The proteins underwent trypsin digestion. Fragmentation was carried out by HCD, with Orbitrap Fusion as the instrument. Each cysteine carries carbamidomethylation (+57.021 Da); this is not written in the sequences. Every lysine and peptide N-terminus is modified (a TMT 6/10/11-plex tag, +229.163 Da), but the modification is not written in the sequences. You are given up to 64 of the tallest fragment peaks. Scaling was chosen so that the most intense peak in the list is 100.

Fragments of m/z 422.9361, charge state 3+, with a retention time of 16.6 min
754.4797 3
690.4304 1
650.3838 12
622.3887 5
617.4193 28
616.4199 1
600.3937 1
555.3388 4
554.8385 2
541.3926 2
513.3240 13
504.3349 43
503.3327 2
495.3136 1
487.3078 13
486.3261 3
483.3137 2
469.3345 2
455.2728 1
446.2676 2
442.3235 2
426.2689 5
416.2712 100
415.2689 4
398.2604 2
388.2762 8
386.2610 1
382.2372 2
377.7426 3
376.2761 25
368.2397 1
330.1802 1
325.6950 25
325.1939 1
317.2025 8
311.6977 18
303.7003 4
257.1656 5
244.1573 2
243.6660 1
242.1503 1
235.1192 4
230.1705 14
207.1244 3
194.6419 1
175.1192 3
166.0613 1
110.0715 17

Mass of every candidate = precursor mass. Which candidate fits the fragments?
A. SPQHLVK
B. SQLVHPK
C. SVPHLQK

Answer: C

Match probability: 99%
Annotation:
110.0715,H immonium
207.1244,internal PH-28
230.1705,cleaved tag
235.1192,internal PH
242.1503,internal LQ
244.1573,y2-17^2
317.2025,b1
325.6950,b4^2
376.2761,y1
377.7426,y4^2
382.2372,b5^2
388.2762,a2
398.2604,b2-18
416.2712,b2
426.2689,y5^2
446.2676,b6^2
486.3261,y2-18
487.3078,y2-17
495.3136,b3-18
504.3349,y2
513.3240,b3
600.3937,y3-17
617.4193,y3
622.3887,a4
650.3838,b4
754.4797,y4